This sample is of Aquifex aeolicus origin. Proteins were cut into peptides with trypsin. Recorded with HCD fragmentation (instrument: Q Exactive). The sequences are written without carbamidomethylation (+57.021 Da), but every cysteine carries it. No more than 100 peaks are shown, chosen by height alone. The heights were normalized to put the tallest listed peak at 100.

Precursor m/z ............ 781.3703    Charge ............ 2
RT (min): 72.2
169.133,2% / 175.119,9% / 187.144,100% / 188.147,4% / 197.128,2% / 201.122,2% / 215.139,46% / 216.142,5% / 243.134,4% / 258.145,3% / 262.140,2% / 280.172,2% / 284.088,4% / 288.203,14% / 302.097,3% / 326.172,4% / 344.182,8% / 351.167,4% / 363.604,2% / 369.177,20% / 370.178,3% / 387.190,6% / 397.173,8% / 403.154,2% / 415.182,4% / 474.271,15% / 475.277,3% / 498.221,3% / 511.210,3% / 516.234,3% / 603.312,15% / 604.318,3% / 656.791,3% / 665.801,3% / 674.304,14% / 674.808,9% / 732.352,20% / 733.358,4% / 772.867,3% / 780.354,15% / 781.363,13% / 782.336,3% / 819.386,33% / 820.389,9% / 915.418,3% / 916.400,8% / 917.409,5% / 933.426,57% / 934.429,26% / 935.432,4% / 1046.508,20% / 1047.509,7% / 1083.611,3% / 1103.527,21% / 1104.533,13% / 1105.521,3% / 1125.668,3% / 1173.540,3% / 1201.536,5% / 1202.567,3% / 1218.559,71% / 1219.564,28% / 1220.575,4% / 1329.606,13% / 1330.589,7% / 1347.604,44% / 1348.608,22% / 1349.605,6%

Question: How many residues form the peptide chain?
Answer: It contains 14 residues.

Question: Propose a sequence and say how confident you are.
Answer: TLEN[+0.9840]GINSEEGEIR (0.99)

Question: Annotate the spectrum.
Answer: 175.119 [y1], 187.144 [a2], 188.147 [a2 isotope], 197.128 [b2-H2O], 215.139 [b2], 216.142 [b2 isotope], 243.134 [int(LE)], 284.088 [int(EN[+0.9840]G-H2O)], 288.203 [y2], 302.097 [int(EN[+0.9840]G)], 326.172 [b3-H2O], 344.182 [b3], 415.182 [int(LEN[+0.9840]G)], 474.271 [y4], 475.277 [y4 isotope], 498.221 [b5-H2O], 516.234 [b5], 603.312 [y5], 604.318 [y5 isotope], 674.304 [y12^2], 674.808 [y12^2 isotope], 732.352 [y6], 733.358 [y6 isotope], 819.386 [y7], 820.389 [y7 isotope], 915.418 [y8-H2O], 916.400 [y8-NH3], 917.409 [y8-NH3 isotope], 933.426 [y8], 934.429 [y8 isotope], 935.432 [y8 2nd isotope], 1046.508 [y9], 1047.509 [y9 isotope], 1103.527 [y10], 1104.533 [y10 isotope], 1201.536 [y11-NH3], 1218.559 [y11], 1219.564 [y11 isotope], 1220.575 [y11 2nd isotope], 1347.604 [y12], 1348.608 [y12 isotope], 1349.605 [y12 2nd isotope]

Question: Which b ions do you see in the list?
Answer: b2, b3 and b5.

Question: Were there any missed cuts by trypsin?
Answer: None were missed.

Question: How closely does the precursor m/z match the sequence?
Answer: The theoretical m/z is 781.3706, which gives an error of -0.4 ppm.

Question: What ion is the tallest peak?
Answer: The ion at m/z 187.144 is a2, corresponding to the first 2 residues (TL), charge 1+, minus CO.